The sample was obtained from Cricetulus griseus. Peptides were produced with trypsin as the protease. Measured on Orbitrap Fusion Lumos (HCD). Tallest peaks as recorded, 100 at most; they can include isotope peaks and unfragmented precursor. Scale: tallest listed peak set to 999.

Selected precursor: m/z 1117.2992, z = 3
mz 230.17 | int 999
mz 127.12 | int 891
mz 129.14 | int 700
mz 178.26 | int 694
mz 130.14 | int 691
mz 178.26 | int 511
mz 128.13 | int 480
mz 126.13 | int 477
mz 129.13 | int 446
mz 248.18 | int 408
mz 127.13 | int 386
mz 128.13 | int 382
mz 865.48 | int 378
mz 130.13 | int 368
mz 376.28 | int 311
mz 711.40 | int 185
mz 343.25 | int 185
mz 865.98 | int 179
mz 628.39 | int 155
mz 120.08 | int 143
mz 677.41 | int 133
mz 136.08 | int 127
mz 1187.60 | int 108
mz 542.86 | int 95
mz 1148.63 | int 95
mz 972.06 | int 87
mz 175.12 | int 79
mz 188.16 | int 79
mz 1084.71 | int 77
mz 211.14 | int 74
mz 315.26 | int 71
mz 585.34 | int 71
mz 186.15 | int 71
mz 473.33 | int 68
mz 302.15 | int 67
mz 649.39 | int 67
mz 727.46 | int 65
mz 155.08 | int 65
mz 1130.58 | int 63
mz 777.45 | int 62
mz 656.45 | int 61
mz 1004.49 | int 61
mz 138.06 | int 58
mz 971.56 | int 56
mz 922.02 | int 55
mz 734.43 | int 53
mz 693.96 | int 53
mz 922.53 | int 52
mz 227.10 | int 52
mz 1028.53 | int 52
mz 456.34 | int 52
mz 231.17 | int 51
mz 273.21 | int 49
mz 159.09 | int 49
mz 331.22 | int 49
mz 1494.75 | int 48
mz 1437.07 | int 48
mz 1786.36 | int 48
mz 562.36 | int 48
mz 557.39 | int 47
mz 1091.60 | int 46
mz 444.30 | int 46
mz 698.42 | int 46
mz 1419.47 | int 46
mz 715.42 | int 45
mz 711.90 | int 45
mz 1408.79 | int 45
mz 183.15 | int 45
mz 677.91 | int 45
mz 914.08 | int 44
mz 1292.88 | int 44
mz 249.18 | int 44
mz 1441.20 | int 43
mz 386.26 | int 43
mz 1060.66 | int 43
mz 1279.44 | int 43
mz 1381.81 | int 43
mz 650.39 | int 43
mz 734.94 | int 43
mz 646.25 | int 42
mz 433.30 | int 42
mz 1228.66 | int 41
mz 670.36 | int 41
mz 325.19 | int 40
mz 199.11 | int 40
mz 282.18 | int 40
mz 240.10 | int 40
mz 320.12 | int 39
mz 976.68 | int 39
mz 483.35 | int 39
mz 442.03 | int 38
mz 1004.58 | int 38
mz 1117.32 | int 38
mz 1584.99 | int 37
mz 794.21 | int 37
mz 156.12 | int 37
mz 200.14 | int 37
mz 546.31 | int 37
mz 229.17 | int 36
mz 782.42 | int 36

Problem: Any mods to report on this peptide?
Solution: Yes. To report: a TMT 6/10/11-plex tag on the N-terminus, a TMT 6/10/11-plex tag on K6 and a TMT 6/10/11-plex tag on K24.

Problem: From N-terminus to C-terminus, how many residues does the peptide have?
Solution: Residues: 24.

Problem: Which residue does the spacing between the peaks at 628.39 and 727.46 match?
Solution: The difference is 99.07, which corresponds to valine (V), residue mass 99.07.

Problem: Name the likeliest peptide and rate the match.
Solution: [TMT6plex]-ILGDVK[TMT6plex]PGDNFDLVLFGSQVQSWK[TMT6plex], probability 99%

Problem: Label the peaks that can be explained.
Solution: 376.28 y1, 562.36 y2, 649.39 y3, 777.45 y4, 1091.60 y7, 1148.63 y8, 1408.79 y10, 343.25 b1, 456.34 b2, 628.39 b4, 727.46 b5, 1084.71 b6, 542.86 b6^2+, 677.41 b9^2+, 734.43 b10^2+, 865.48 b12^2+, 922.02 b13^2+, 971.56 b14^2+, 315.26 a1, 646.25 int(PGDNFD), 120.08 immonium F, 159.09 immonium W, 230.17 tag ion, 126.13 tag reporter, 127.12 tag reporter, 127.13 tag reporter, 128.13 tag reporter, 128.13 tag reporter, 129.13 tag reporter, 129.14 tag reporter, 130.13 tag reporter, 130.14 tag reporter, 231.17 tag ion iso1, 650.39 y3 iso1, 677.91 b9^2+ iso1, 734.94 b10^2+ iso1, 865.98 b12^2+ iso1, 922.53 b13^2+ iso1, 972.06 b14^2+ iso1